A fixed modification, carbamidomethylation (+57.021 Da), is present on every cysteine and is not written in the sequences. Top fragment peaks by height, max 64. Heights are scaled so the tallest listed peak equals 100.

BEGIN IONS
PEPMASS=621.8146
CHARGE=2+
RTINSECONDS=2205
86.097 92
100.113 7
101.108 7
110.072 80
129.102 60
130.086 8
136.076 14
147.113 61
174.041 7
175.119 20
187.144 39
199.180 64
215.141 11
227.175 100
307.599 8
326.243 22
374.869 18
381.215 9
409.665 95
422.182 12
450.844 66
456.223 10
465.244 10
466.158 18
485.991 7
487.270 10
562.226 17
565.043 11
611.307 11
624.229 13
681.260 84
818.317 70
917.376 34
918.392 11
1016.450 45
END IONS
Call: IIVVHGSDSCR, 99%
Calculated monoisotopic mass: 1241.6187 Da; Precursor mass error: -3.2 ppm; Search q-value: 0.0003; Order not fixed by the main ion series: S7-D8, S9-C10
Fragment matches: y_1 +R 175.119, y_3 +SC 422.182, y_5 +SD 624.229, y_6 +G 681.260, y_7 +H 818.317, y_7^2 409.665, y_8 +V 917.376, y_9 +V 1016.450, b_2 +II 227.175, b_3 +V 326.243, a_2 199.180, immonium L/I 86.097, immonium H 110.072

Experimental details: The sample is from Arabidopsis thaliana. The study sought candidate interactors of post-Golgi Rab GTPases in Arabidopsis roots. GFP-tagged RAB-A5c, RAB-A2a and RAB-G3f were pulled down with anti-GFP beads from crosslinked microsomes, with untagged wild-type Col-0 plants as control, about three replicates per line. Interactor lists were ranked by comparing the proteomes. Recorded for this sample: strain: Col-0; material: roots; treatment: naphthyl acetic acid; dose: 5 µM; time: 3 days after treatment (17 days growth); medium: 0.3x Murashige and Skoog, 1% sucrose, liquid; extract: anti-GFP co-immunoprecipitation of crosslinked microsomes. Proteins were subjected to digestion with trypsin. Data were collected on Q Exactive.